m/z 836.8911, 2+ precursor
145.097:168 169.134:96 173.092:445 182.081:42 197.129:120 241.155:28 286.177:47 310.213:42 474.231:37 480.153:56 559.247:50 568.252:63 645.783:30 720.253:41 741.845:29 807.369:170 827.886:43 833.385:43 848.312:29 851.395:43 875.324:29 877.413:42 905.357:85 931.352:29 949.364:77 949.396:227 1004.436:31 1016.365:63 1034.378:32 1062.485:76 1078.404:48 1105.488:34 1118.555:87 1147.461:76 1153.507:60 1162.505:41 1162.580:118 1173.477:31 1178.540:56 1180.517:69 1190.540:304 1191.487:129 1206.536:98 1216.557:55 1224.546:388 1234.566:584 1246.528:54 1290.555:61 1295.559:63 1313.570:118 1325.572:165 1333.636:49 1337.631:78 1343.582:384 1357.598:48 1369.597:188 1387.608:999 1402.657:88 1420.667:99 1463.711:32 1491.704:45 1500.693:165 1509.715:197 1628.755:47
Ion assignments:
| m/z | ion |
|---|---|
| 182.081 | y_1 |
| 720.253 | y_7 |
| 848.312 | y_8 |
| 949.364 | y_9 |
| 1078.404 | y_10 |
| 1191.487 | y_11 |
| 1290.555 | y_12 |
| 1387.608 | y_13 |
| 1500.693 | y_14 |
| 173.092 | b_2 |
| 286.177 | b_3 |
| 1234.566 | b_12 |
| 1333.636 | b_13 |
| 1420.667 | b_14 |
| 1491.704 | b_15 |
| 931.352 | y_9-H2O |
| 1173.477 | y_11-H2O |
| 1369.597 | y_13-H2O |
| 1216.557 | b_12-H2O |
| 1402.657 | b_14-H2O |
| 145.097 | a_2 |
| 1463.711 | a_15 |
| 827.886 | precursor-H2O++ |
| 169.134 | internal PV-CO |
| 197.129 | internal PV |
| 310.213 | internal LPV |
Proposed sequence: TALPVIETQAGDVSAY, carrying a calcium ion in place of two protons (+37.947 Da) at an undetermined site
Probability correct: 0.90
Neutral mass: 1671.768 Da

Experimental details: The origin of the sample is Caenorhabditis elegans. Sample details: strain: syp-4::ha(ie29); gfp::cosa-1(meIs8); genotype: HA-tagged SYP-4, GFP-tagged COSA-1; material: meiotic nuclei from germline; time: young adult (48 hours after L1); medium: peptone-enriched nematode growth medium with E. coli OP50; treatment: bait: anti-HA antibody (SYP-4::HA); extract: anti-HA immunoprecipitation, in-gel digestion. Digestion enzyme: chymotrypsin.